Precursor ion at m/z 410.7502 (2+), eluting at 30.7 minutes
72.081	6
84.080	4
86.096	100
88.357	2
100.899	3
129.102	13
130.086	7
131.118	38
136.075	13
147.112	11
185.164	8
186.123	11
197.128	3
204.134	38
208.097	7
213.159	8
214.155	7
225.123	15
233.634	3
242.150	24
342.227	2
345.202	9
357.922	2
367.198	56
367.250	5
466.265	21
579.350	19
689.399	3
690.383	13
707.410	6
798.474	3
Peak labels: 72.081 is Imm-V | 84.080 is Imm-K-NH3 | 86.096 is Imm-L/I | 129.102 is y1-H2O | 130.086 is y1-NH3 | 136.075 is Imm-Y | 147.112 is y1 | 185.164 is internal IV-CO | 186.123 is y2-H2O | 204.134 is y2 | 213.159 is internal IV | 214.155 is a2 | 225.123 is b2-NH3 | 233.634 is y4²⁺ | 242.150 is b2 | 367.198 is y3 | 466.265 is y4 | 579.350 is y5 | 690.383 is y6-NH3 | 707.410 is y6
Peptide matches: {"LQIVYGK": 0.99}
Modifications: none
Calculated mass: 819.4854 Da
Explained intensity: 83%
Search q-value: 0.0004
From protein: Fatty-acid-binding protein 1 (FAP1, Q9M1X2)
Measured neutral mass: 819.486 Da
Stretches of unproven order: none

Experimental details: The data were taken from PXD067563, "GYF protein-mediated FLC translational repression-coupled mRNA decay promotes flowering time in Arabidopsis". This sample is of Arabidopsis thaliana origin. The sample: material: seedlings; time: 1 week old; genotype: wild type; treatment: GFP-Trap pull-down; extract: GFP-Trap immunoprecipitate, on-bead digest. Peptides were produced with trypsin as the protease. Fragmentation was carried out by HCD, with Orbitrap Eclipse as the instrument.